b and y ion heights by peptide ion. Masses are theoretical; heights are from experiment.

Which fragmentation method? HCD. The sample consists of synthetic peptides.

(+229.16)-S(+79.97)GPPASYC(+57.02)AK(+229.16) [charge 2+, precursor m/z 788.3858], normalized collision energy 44
#1 376.276;999 y1+
#2 397.169;330 b1+
#3 447.313;470 y2+
#4 607.344;599 y3+
#5 770.407;300 y4+
#6 857.439;250 y5+
#7 928.476;90 y6+
#8 1025.529;200 y7+
#9 1122.582;80 y8+

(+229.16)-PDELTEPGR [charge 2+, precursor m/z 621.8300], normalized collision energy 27
#1 175.119;120 y1+
#2 329.193;999 y3+
#3 442.250;280 b2+
#4 458.236;20 y4+
#5 559.283;30 y5+
#6 571.292;100 b3+
#7 672.367;80 y6+
#8 684.377;40 b4+
#9 785.424;40 b5+
#10 801.410;150 y7+
#11 914.467;430 b6+
#12 916.437;20 y8+
#13 1068.541;30 b8+

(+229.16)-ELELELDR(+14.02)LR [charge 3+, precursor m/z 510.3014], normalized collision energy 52
#1 175.119;709 y1+
#2 229.664;270 y3++
#3 287.177;20 y4++
#4 288.203;210 y2+
#5 343.719;60 y5++
#6 359.213;999 b1+
#7 458.320;20 y3+
#8 464.782;20 y7++
#9 472.297;400 b2+
#10 573.347;140 y4+
#11 601.339;350 b3+
#12 686.431;30 y5+
#13 714.424;40 b4+
#14 815.473;10 y6+
#15 843.466;20 b5+

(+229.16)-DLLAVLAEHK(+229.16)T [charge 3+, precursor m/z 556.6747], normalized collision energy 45
#1 307.695;120 y3++
#2 345.197;270 b1+
#3 407.735;20 y5++
#4 458.281;430 b2+
#5 477.323;420 y2+
#6 571.365;619 b3+
#7 614.382;190 y3+
#8 642.402;999 b4+
#9 741.471;370 b5+
#10 743.425;50 y4+
#11 814.462;60 y5+
#12 854.555;60 b6+
#13 925.592;20 b7+
#14 927.546;20 y6+
#15 1054.635;10 b8+

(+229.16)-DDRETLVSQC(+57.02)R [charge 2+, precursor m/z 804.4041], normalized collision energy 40
#1 175.119;909 y1+
#2 335.150;120 y2+
#3 345.197;519 b1+
#4 460.224;360 b2+
#5 463.208;100 y3+
#6 550.240;260 y4+
#7 574.796;500 y9++
#8 616.325;140 b3+
#9 632.309;999 y10++
#10 649.309;140 y5+
#11 762.393;220 y6+
#12 863.440;130 y7+
#13 959.500;100 b6+
#14 992.483;270 y8+